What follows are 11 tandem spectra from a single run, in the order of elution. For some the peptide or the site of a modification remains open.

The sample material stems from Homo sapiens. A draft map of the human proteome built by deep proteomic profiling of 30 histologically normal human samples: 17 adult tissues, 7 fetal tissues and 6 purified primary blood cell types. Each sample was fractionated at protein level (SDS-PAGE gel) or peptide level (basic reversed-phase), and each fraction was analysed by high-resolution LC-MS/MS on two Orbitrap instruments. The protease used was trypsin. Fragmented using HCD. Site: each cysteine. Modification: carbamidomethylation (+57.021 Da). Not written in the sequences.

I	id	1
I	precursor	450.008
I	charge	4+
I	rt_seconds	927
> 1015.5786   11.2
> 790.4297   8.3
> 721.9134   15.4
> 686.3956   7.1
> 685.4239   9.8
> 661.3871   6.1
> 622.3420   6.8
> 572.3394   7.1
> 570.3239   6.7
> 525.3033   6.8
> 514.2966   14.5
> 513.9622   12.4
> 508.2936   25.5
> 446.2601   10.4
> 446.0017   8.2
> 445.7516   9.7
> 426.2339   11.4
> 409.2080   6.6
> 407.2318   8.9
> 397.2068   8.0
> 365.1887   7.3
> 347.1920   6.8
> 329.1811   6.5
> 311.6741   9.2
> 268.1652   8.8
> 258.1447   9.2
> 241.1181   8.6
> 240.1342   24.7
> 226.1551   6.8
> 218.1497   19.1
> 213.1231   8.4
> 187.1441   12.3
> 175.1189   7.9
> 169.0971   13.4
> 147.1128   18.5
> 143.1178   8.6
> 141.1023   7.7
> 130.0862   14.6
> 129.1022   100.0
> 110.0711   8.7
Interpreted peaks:
| m/z | ion |
|---|---|
| 129.1022 | y_1-H2O |
| 508.2936 | y_9^2 |
| 240.1342 | b_2-H2O |
| 218.1497 | y_2 |
| 147.1128 | y_1 |
| 721.9134 | y_13^2 |
| 130.0862 | y_1-NH3 |
| 514.2966 | y_14^3+i |
| 169.0971 | b_3-H2O^2 |
| 513.9622 | y_14^3 |
| 426.2339 | b_4 |
| 1015.5786 | y_9 |
| 446.2601 | y_4 |
| 445.7516 | p-NH3^4 |
| 258.1447 | b_2 |
| 268.1652 | internal PAV |
| 241.1181 | b_2-NH3 |
| 790.4297 | y_7 |
| 446.0017 | p-NH3^4+i |
| 397.2068 | internal EPAV |
| 572.3394 | y_10^2 |
| 686.3956 | y_12^2 |
| 347.1920 | y_3 |
| 525.3033 | b_5 |
| 226.1551 | internal KP |
| 570.3239 | internal PKESK |
| 409.2080 | b_4-NH3 |
| 329.1811 | y_3-H2O |
| 661.3871 | y_6 |
Interpretation: KEPAVEKPKESKVEAK, 99%
PTMs: none; Protein match: Neurofilament heavy polypeptide (NEFH, P12036); Residues: 878-893

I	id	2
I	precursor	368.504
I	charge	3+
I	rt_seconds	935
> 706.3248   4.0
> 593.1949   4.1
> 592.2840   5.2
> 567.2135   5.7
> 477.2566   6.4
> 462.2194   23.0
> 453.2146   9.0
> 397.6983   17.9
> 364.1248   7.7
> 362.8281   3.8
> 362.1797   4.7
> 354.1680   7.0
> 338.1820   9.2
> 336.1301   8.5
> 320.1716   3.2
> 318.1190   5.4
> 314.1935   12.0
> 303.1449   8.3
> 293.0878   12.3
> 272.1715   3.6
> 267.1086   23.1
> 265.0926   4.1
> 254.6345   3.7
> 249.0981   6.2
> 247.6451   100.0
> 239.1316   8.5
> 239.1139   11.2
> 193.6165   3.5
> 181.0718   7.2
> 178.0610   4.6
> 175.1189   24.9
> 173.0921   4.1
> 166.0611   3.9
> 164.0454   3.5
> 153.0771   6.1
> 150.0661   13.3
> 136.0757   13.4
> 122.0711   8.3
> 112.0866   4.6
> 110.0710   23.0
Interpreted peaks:
| m/z | ion |
|---|---|
| 247.6451 | y_3^2 |
| 175.1189 | y_1 |
| 110.0710 | imm. H |
| 462.2194 | y_7^2 |
| 397.6983 | y_6^2 |
| 136.0757 | imm. Y |
| 314.1935 | y_2-NH3 |
| 453.2146 | y_7-H2O^2 |
| 239.1316 | y_3-NH3^2 |
| 181.0718 | b_1 |
| 477.2566 | y_3-NH3 |
| 153.0771 | a_1 |
| 592.2840 | y_4-NH3 |
| 362.1797 | y_5^2 |
| 112.0866 | imm. R-NH3 |
| 593.1949 | b_5-NH3 |
| 706.3248 | y_5-NH3 |
| 362.8281 | p-NH3^3 |
| 320.1716 | internal YR |
Interpretation: (+43.01)-HEANDYRR, 99%
PTMs: carbamylation on the N-terminus; Protein match: Glial fibrillary acidic protein (GFAP, P14136); Residues: 280-287

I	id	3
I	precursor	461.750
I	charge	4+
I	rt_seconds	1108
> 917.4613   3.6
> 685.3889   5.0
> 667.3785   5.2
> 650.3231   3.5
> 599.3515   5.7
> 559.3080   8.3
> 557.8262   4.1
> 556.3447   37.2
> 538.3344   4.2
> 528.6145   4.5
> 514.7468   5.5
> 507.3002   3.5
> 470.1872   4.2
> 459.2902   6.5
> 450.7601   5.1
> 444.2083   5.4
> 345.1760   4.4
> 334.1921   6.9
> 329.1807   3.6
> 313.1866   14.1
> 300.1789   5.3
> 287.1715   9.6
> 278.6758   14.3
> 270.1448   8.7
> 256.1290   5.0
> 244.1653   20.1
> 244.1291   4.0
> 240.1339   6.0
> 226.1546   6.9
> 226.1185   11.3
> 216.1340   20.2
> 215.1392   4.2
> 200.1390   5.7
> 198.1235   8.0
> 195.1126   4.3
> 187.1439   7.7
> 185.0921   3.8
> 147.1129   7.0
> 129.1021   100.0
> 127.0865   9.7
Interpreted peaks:
| m/z | ion |
|---|---|
| 129.1021 | y_1-H2O |
| 556.3447 | y_5 |
| 244.1653 | y_2 |
| 278.6758 | y_5^2 |
| 313.1866 | internal PSK |
| 226.1185 | b_2-NH3 |
| 147.1129 | y_1 |
| 226.1546 | y_2-H2O |
| 334.1921 | y_6-H2O^2 |
| 459.2902 | y_4 |
| 667.3785 | y_6-H2O |
| 450.7601 | y_8^2 |
| 685.3889 | y_6 |
| 345.1760 | internal DKT |
| 470.1872 | b_4-NH3 |
| 538.3344 | y_5-H2O |
| 557.8262 | y_10^2 |
| 507.3002 | y_9^2 |
Interpretation: (+43.01)-AKEDDKTLSKEPSKPK, 98%
PTMs: carbamylation on the N-terminus; Protein match: Neurofilament heavy polypeptide (NEFH, P12036); Residues: 975-990

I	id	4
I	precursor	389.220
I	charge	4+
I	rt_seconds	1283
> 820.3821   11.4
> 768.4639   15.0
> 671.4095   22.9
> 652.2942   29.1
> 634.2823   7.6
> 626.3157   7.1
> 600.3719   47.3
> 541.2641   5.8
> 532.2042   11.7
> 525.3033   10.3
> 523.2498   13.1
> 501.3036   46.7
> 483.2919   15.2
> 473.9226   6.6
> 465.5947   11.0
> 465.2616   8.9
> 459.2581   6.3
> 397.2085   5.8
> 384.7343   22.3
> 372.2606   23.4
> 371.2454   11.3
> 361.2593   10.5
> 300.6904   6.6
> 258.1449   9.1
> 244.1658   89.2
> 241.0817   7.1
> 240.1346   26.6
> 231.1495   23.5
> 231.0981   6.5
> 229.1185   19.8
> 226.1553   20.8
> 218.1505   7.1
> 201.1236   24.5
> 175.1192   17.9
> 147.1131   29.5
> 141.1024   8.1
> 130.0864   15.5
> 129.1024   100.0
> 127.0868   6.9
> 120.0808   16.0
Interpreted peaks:
| m/z | ion |
|---|---|
| 129.1024 | y_1-H2O |
| 244.1658 | y_2 |
| 600.3719 | y_5 |
| 501.3036 | y_4 |
| 147.1131 | y_1 |
| 240.1346 | internal EK-H2O |
| 201.1236 | internal VE-CO |
| 372.2606 | y_3 |
| 671.4095 | y_6 |
| 384.7343 | y_7^2 |
| 226.1553 | y_2-H2O |
| 229.1185 | internal VE |
| 130.0864 | y_1-NH3 |
| 483.2919 | y_4-H2O |
| 768.4639 | y_7 |
| 525.3033 | internal PAVEK |
| 258.1449 | internal EK |
| 300.6904 | y_5^2 |
| 397.2085 | internal EPAV |
Interpretation: (+43.01)-VEEKKEPAVEKPK, 99%
PTMs: carbamylation on the N-terminus; Protein match: Neurofilament heavy polypeptide (NEFH, P12036); Residues: 874-886

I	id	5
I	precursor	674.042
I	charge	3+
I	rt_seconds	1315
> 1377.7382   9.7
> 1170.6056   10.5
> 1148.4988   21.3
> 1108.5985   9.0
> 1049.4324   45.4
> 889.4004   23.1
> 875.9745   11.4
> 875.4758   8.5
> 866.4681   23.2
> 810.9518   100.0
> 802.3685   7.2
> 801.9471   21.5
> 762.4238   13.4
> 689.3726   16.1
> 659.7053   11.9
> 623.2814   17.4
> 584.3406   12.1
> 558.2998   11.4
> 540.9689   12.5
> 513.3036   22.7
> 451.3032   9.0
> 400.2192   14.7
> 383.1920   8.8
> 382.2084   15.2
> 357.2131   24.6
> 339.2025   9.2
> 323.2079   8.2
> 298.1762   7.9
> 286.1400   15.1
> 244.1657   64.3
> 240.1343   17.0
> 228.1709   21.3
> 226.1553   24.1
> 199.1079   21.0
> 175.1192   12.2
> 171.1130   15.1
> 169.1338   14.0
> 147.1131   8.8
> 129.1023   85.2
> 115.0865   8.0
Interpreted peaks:
| m/z | ion |
|---|---|
| 810.9518 | y_15^2 |
| 129.1023 | y_1-H2O |
| 244.1657 | y_2 |
| 226.1553 | y_2-H2O |
| 866.4681 | y_16-H2O^2 |
| 513.3036 | y_5 |
| 801.9471 | y_15-H2O^2 |
| 199.1079 | internal TP |
| 240.1343 | b_4-H2O^2 |
| 382.2084 | b_3-H2O |
| 171.1130 | internal TP-CO |
| 400.2192 | b_3 |
| 762.4238 | y_14^2 |
| 540.9689 | y_15^3 |
| 584.3406 | y_6 |
| 875.9745 | y_16^2+i |
| 1170.6056 | y_11 |
| 451.3032 | internal PPKK |
| 147.1131 | y_1 |
| 383.1920 | b_3-NH3 |
| 875.4758 | y_16^2 |
| 323.2079 | internal PPK |
| 115.0865 | a_1 |
Interpretation: (+43.01)-VKEPPKKAEEEKAPATPK, 90%
PTMs: carbamylation on the N-terminus; Protein match: Neurofilament heavy polypeptide (NEFH, P12036); Residues: 835-852

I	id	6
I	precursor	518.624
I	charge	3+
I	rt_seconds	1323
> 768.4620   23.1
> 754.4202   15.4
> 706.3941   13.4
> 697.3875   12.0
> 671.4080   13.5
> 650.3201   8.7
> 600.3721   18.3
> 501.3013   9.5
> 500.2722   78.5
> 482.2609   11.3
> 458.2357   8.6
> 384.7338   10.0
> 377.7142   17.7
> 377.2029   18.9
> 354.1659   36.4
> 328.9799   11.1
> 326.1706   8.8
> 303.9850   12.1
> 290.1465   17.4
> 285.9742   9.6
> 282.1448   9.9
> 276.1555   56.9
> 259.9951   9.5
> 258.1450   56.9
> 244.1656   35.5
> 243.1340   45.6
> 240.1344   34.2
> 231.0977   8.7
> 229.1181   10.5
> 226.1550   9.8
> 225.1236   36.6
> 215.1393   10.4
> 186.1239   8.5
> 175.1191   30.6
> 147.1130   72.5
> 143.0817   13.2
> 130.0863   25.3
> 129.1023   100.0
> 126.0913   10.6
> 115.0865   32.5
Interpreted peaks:
| m/z | ion |
|---|---|
| 129.1023 | y_1-H2O |
| 147.1130 | y_1 |
| 244.1656 | y_2 |
| 115.0865 | a_1 |
| 130.0863 | y_1-NH3 |
| 768.4620 | y_7 |
| 600.3721 | y_5 |
| 671.4080 | y_6 |
| 706.3941 | y_12^2 |
| 143.0817 | b_1 |
| 697.3875 | y_12-H2O^2 |
| 384.7338 | y_7^2 |
| 226.1550 | y_2-H2O |
| 501.3013 | y_4 |
Interpretation: (+43.01)-VEEKKEPAVEKPK, 99%
PTMs: carbamylation on the N-terminus; Protein match: Neurofilament heavy polypeptide (NEFH, P12036); Residues: 874-886

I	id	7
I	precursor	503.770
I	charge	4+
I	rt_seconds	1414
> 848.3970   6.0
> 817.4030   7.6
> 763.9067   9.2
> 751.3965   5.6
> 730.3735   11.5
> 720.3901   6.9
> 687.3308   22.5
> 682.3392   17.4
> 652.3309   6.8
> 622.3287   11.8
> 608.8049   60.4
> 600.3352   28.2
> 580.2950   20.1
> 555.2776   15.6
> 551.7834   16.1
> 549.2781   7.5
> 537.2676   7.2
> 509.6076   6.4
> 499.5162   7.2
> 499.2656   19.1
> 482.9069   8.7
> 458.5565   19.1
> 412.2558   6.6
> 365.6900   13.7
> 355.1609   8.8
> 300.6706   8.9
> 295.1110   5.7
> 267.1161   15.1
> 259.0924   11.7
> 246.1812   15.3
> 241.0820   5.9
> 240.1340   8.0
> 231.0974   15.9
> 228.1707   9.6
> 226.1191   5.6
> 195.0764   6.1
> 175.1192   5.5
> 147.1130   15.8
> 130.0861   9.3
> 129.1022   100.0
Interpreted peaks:
| m/z | ion |
|---|---|
| 129.1022 | y_1-H2O |
| 600.3352 | y_5 |
| 499.2656 | p-H2O^4 |
| 231.0974 | a_2 |
| 147.1130 | y_1 |
| 555.2776 | b_5-H2O |
| 246.1812 | y_2 |
| 622.3287 | y_10^2 |
| 259.0924 | b_2 |
| 228.1707 | y_2-H2O |
| 130.0861 | y_1-NH3 |
| 763.9067 | y_13^2 |
| 300.6706 | y_5^2 |
| 355.1609 | internal PQE |
| 549.2781 | y_9-H2O^2 |
| 499.5162 | p-NH3^4 |
| 720.3901 | y_12^2 |
| 652.3309 | b_6-H2O |
| 412.2558 | internal VKSP |
| 509.6076 | y_13^3 |
| 241.0820 | b_2-H2O |
| 751.3965 | b_7-H2O |
Interpretation: EEVKSPVKEEEKPQEVK, 90%
PTMs: none; Protein match: Neurofilament heavy polypeptide (NEFH, P12036); Residues: 818-834

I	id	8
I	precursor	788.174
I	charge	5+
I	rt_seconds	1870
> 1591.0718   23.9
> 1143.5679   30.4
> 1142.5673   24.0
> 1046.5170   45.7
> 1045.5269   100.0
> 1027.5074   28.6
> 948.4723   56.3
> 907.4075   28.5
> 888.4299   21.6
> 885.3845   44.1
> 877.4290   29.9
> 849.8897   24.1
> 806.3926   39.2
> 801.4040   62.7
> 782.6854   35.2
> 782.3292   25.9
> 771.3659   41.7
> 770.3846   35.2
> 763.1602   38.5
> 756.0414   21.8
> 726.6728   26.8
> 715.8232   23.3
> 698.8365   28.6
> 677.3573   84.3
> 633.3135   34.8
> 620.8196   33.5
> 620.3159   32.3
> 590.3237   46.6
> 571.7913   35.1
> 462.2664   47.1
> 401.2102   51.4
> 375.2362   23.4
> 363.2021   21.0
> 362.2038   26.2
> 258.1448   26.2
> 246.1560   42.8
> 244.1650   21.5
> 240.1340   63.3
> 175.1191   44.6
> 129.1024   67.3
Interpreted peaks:
| m/z | ion |
|---|---|
| 1045.5269 | y_10 |
| 677.3573 | y_6 |
| 240.1340 | b_2-H2O |
| 948.4723 | y_9 |
| 401.2102 | internal KGSQ |
| 462.2664 | y_4 |
| 590.3237 | y_5 |
| 175.1191 | y_1 |
| 806.3926 | y_7 |
| 571.7913 | y_11^2 |
| 633.3135 | y_18^3 |
| 620.8196 | y_12^2+i |
| 620.3159 | y_12^2 |
| 1143.5679 | y_11+i |
| 877.4290 | y_8 |
| 698.8365 | b_12^2 |
| 1027.5074 | y_10-H2O |
| 907.4075 | b_16^2 |
| 258.1448 | b_2 |
| 849.8897 | b_15^2 |
| 1142.5673 | y_11 |
| 375.2362 | y_3 |
| 363.2021 | internal PPPA |
Interpretation: EKPKEVAENQQN(+0.98)QSSDPEEEKGSQPPPAAESQSSLR, 30% / EKPKEVAEN(+0.98)QQNQSSDPEEEKGSQPPPAAESQSSLR, 25% / EKPKEVAENQ(+0.98)QNQSSDPEEEKGSQPPPAAESQSSLR, 15% / EKPKEVAENQQ(+0.98)NQSSDPEEEKGSQPPPAAESQSSLR, 15%
The doubt is over which residue is modified.
Protein match: Band 4.1-like protein 2 (EPB41L2, O43491); Residues: 25-60

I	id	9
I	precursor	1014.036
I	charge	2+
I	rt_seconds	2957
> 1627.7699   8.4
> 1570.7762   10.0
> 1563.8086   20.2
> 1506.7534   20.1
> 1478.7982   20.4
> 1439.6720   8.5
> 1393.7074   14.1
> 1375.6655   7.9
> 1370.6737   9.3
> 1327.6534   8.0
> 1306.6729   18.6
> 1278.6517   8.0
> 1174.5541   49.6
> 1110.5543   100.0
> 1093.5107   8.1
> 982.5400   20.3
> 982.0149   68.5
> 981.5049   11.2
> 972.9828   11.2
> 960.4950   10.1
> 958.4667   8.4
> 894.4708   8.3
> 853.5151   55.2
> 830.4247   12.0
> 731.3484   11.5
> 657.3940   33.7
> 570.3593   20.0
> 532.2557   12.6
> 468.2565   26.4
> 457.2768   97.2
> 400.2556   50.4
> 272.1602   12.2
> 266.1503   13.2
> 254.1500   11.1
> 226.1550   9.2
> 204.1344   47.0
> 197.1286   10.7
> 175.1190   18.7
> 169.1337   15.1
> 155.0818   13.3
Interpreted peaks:
| m/z | ion |
|---|---|
| 1110.5543 | b_10-CH4SO |
| 457.2768 | y_5 |
| 853.5151 | y_9 |
| 400.2556 | y_4 |
| 1174.5541 | b_10 |
| 204.1344 | y_2 |
| 657.3940 | y_7 |
| 468.2565 | b_4-CH4SO |
| 1478.7982 | y_15-NH3 |
| 1563.8086 | b_15-CH4SO |
| 570.3593 | y_6 |
| 1306.6729 | b_12-CH4SO |
| 169.1337 | internal PV-CO |
| 1393.7074 | b_13-CH4SO |
| 155.0818 | internal GP |
| 532.2557 | b_4 |
| 830.4247 | b_7 |
| 731.3484 | b_6 |
| 254.1500 | internal GPV |
| 197.1286 | internal PV |
| 1570.7762 | b_14 |
| 1370.6737 | b_12 |
Interpretation: RM(+15.99)LDAQVQTDPVSIGPVGK, 99%
PTMs: oxidation on M2; Protein match: Breast carcinoma-amplified sequence 1 (BCAS1, O75363); Residues: 564-582

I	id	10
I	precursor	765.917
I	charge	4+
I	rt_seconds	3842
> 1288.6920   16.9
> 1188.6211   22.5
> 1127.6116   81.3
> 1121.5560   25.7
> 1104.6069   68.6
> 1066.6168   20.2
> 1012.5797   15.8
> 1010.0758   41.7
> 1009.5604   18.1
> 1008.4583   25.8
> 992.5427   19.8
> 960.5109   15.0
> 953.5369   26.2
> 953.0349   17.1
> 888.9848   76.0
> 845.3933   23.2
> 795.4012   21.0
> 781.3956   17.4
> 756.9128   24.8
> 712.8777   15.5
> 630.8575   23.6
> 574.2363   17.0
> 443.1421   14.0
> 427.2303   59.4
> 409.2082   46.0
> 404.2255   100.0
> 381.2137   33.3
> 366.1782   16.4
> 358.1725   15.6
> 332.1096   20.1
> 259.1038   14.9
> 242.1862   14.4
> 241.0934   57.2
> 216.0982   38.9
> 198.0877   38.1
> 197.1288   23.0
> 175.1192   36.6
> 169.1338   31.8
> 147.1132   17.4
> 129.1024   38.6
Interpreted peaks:
| m/z | ion |
|---|---|
| 888.9848 | y_16^2 |
| 129.1024 | y_1-H2O |
| 953.5369 | y_17^2+i |
| 1188.6211 | y_10 |
| 147.1132 | y_1 |
| 953.0349 | y_17^2 |
| 712.8777 | y_12^2 |
| 960.5109 | y_8 |
Interpretation: (+42.01)-SQVETDDLILKPGVVHVIDVDRGEEKK, 85%
PTMs: acetylation on the N-terminus; Protein match: Aquaporin-4 (AQP4, P55087); Residues: 285-311

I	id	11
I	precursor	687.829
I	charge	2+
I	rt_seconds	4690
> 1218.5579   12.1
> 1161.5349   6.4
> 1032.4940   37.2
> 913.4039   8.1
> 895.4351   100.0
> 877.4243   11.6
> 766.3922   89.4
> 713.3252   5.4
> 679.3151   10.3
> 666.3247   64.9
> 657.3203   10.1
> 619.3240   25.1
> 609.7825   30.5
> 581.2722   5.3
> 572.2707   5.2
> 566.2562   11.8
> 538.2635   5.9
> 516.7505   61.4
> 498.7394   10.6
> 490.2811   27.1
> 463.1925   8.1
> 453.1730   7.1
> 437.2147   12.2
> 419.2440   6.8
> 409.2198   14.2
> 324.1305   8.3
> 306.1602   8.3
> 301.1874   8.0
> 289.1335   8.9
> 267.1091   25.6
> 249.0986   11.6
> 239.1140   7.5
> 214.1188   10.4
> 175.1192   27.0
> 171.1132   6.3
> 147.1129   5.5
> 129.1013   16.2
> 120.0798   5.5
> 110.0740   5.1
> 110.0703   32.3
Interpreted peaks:
| m/z | ion |
|---|---|
| 895.4351 | y_7 |
| 766.3922 | y_6 |
| 516.7505 | y_8^2 |
| 1032.4940 | y_8 |
| 110.0703 | imm. H |
| 609.7825 | y_10^2 |
| 490.2811 | y_4 |
| 175.1192 | y_1 |
| 267.1091 | internal EH |
| 619.3240 | y_5 |
| 129.1013 | a_1 |
| 1218.5579 | y_10 |
| 249.0986 | internal EH-H2O |
| 877.4243 | y_7-H2O |
| 214.1188 | b_2 |
| 679.3151 | p-NH3^2 |
| 289.1335 | y_2-NH3 |
| 306.1602 | y_2 |
| 324.1305 | internal GEH |
| 239.1140 | internal EH-CO |
| 453.1730 | internal GEHE |
| 419.2440 | y_3 |
| 1161.5349 | y_9 |
| 120.0798 | imm. F |
| 581.2722 | y_9^2 |
| 572.2707 | y_9-H2O^2 |
Interpretation: (+43.01)-LGEHEFEALMR, 99%
PTMs: carbamylation on the N-terminus; Protein match: Beta-adducin (ADD2, P35612); Residues: 360-370